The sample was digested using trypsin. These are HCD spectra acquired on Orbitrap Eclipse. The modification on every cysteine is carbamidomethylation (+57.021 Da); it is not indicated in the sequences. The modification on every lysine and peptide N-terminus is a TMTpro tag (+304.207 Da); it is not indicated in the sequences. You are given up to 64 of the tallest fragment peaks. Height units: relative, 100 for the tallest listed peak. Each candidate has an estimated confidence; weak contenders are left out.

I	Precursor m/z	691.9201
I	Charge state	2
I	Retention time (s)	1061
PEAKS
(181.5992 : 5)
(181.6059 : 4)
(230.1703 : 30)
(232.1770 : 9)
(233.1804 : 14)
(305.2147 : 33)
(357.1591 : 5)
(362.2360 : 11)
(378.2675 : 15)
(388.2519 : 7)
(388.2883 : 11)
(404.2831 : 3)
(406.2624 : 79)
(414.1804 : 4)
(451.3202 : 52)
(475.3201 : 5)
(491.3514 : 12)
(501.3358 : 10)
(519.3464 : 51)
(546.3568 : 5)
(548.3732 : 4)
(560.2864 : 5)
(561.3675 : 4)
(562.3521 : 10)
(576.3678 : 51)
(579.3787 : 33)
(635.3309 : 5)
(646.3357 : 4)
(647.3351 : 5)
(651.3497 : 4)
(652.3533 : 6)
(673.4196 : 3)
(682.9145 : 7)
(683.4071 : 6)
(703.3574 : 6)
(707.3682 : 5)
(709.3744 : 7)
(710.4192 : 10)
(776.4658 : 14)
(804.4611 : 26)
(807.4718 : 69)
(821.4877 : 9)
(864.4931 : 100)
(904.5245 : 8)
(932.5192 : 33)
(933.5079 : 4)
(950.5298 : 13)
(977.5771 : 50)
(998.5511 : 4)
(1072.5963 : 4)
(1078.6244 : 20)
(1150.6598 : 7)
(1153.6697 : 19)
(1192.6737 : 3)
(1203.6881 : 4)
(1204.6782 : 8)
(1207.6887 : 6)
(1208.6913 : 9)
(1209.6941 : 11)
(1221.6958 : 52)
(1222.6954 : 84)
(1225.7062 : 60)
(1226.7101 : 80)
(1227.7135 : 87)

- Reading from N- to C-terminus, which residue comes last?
  That is lysine (K).

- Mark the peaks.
  451.3202 y1 +K, 579.3787 y2 +Q, 710.4192 y3 +M, 807.4718 y4 +P, 864.4931 y5 +G, 977.5771 y6 +L, 406.2624 b1 +T, 519.3464 b2 +L, 576.3678 b3 +G, 673.4196 b4 +P, 804.4611 b5 +M, 932.5192 b6 +Q, 561.3675 y2-H2O, 562.3521 y2-NH3, 501.3358 b2-H2O, 378.2675 a1, 491.3514 a2, 548.3732 a3, 776.4658 a5, 904.5245 a6, 682.9145 precursor-H2O++, 683.4071 precursor-NH3++, 357.1591 int. PMQ, 414.1804 int. GPMQ, 305.2147 cleaved tag

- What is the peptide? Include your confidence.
  TLGPMQK [99%]